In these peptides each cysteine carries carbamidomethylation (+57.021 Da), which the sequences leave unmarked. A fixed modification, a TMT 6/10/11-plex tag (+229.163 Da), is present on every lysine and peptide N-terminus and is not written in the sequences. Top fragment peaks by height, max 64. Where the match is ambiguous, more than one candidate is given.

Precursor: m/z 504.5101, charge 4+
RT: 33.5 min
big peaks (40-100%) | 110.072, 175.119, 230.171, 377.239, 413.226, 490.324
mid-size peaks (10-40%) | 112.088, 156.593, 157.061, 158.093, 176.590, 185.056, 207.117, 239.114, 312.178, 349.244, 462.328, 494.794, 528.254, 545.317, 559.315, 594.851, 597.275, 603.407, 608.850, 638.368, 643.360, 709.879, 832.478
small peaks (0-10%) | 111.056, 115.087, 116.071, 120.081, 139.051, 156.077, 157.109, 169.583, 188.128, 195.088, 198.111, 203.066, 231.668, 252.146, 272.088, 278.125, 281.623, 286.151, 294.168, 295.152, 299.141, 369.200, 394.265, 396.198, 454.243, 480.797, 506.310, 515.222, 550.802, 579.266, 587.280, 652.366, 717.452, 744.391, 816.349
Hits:
1) FIINDREVSDS(-18.01)DTHR	0.80
2) FIINDREVSDSD(-18.01)THR	0.10
Protein: Myomesin 2 (Myom2, Q14BI5)
Residues: 1049-1063
Matched peaks for the first candidate:
175.119 y1
312.178 y2
156.593 y2^2+
413.226 y3
207.117 y3^2+
528.254 y4
597.275 y5
299.141 y5^2+
377.239 b1
490.324 b2
603.407 b3
717.452 b4
832.478 b5
494.794 b6^2+
559.315 b7^2+
608.850 b8^2+
652.366 b9^2+
709.879 b10^2+
744.391 b11^2+
157.109 y1-18
158.093 y1-17
294.168 y2-18
295.152 y2-17
396.198 y3-17
198.111 y3-18^2+
579.266 y5-18
550.802 b7-17^2+
643.360 b9-18^2+
349.244 a1
462.328 a2
157.061 int. DS(-18.01)-28
185.056 int. DS(-18.01)
203.066 int. SD
239.114 int. TH
272.088 int. SDS(-18.01)
286.151 int. RE
515.222 int. NDRE
110.072 H immonium
112.088 R-17 immonium
120.081 F immonium
230.171 intact tag

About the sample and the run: Species of origin: Mus musculus. The sample: strain: C57BL/6 background; material: tibialis anterior muscle; health: mixed: healthy and Duchenne muscular dystrophy models; time: 16 weeks of age; multiplexed genotypes: wild type, mdx, mdx52 (3 mice each); fraction: IEF fraction 57. The protease here was trypsin. Tandem mass spectra were obtained on Q Exactive by means of HCD fragmentation.